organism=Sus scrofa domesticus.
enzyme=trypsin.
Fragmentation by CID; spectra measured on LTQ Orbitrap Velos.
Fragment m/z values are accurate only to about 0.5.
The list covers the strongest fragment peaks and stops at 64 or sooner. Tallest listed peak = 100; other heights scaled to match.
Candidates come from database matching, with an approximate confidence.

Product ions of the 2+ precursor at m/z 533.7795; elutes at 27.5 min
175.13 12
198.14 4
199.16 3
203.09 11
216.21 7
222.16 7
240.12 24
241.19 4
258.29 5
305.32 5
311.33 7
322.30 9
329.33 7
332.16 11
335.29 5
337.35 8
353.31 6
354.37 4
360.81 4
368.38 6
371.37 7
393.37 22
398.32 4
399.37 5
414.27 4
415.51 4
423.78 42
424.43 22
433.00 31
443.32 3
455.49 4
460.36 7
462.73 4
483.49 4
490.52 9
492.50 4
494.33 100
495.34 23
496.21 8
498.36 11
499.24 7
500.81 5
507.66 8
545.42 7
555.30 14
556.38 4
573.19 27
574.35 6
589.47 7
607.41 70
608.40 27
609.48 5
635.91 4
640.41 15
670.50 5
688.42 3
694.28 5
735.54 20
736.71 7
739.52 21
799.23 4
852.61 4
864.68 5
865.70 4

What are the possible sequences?
SDEKLTAFR, 99%

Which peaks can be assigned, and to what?
y1 or a2 (175.13), b2 (203.09), y2 (322.30), b3 (332.16), y3 (393.37), y7-H2O++ (423.78), y7++ (433.00), b4 (460.36), y8++ (490.52), y4 (494.33), y4 iso1 (495.34), b5-H2O (555.30), b5 (573.19), b5 iso1 (574.35), y5-H2O (589.47), y5 (607.41), y5 iso1 (608.40), y6 (735.54), y6 iso1 (736.71)